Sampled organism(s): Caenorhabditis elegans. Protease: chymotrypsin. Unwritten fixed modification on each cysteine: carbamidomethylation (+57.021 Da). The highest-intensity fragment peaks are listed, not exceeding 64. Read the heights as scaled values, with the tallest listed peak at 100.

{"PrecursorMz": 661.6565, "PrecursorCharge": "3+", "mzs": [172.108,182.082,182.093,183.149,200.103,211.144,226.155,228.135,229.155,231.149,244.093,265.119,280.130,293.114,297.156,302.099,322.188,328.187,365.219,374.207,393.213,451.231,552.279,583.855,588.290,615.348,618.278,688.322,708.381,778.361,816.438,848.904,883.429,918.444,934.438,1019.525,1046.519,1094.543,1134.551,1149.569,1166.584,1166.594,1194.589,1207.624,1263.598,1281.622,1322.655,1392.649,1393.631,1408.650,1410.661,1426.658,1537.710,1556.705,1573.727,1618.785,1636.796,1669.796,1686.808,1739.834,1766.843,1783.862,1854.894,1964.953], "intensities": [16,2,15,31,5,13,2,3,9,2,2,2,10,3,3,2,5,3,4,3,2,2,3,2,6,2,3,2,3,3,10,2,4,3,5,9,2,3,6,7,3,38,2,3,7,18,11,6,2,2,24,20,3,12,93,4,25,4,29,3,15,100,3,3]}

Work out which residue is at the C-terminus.
The residue is phenylalanine (F).

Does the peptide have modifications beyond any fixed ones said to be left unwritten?
No, none to report.

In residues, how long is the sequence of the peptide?
16 residues in total.

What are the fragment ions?
322.188 (y2) | 451.231 (y3) | 552.279 (y4) | 708.381 (y5) | 1166.594 (y9) | 1281.622 (y10) | 1410.661 (y11) | 1573.727 (y12) | 1686.808 (y13) | 1783.862 (y14) | 1854.894 (y15) | 200.103 (b2) | 297.156 (b3) | 934.438 (y7-17) | 1149.569 (y9-17) | 1392.649 (y11-18) | 1393.631 (y11-17) | 1556.705 (y12-17) | 778.361 (y12-18^2+) | 1669.796 (y13-17) | 1766.843 (y14-17) | 883.429 (y14-18^2+) | 182.093 (b2-18) | 280.130 (b3-17) | 393.213 (b4-17) | 172.108 (a2) | 183.149 (internal PI-28) | 211.144 (internal PI) | 244.093 (internal NE) | 265.119 (internal YE-28) | 293.114 (internal YE) | 374.207 (internal PIY) | 618.278 (internal PIYED)

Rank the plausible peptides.
1. QAPIYEDSKNERTERF [near certain, 99%]

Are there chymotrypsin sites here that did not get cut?
No cut occurred after Y5, so the count is 1.

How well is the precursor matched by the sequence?
Theory gives m/z 661.6571; the error is then -0.9 ppm.